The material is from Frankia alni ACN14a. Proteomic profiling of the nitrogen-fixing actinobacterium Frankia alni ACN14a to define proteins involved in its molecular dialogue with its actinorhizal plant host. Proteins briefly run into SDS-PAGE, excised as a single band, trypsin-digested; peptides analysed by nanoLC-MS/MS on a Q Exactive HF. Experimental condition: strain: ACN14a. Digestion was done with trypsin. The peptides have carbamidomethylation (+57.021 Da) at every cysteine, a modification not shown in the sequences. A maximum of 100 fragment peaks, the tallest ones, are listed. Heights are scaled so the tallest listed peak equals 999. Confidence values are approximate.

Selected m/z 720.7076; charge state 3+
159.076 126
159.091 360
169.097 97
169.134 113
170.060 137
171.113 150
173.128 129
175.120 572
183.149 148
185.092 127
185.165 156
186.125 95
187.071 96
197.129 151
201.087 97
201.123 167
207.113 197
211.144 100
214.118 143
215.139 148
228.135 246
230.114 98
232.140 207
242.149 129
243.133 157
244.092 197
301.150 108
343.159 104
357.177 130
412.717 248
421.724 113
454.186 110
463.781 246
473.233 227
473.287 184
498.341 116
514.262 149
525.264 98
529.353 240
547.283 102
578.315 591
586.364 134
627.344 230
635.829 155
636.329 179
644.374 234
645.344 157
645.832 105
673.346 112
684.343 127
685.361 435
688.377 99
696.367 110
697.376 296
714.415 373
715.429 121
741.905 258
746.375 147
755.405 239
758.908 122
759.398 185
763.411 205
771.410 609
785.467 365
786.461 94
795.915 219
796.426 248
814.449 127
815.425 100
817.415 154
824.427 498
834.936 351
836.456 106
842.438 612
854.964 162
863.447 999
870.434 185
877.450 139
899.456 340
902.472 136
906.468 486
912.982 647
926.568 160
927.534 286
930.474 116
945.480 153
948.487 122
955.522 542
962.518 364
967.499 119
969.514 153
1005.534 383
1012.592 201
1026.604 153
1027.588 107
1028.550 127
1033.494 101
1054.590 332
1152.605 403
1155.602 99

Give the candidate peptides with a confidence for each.
- GGLENVVTTHFVFDDAGLIR (99%)

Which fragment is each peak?
175.120 = y(1) | 228.135 = b(3) | 357.177 = b(4) | 454.186 = b(5)-NH3 | 529.353 = y(5) | 627.344 = y(6)-NH3 | 636.329 = y(11)-H2O++ | 644.374 = y(6) | 645.344 = y(11)++ | 746.375 = y(13)++ | 759.398 = y(7) | 795.915 = y(14)++ | 836.456 = y(15)-H2O++ | 902.472 = y(16)++ | 906.468 = y(8) | 1005.534 = y(9) | 1152.605 = y(10)

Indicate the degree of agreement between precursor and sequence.
theoretical_mz=720.7076; error=-0.1 ppm.

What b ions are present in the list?
b3 and b4.

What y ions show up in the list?
y1, y5, y6, y7, y8, y9, y10, y11, y13, y14 and y16.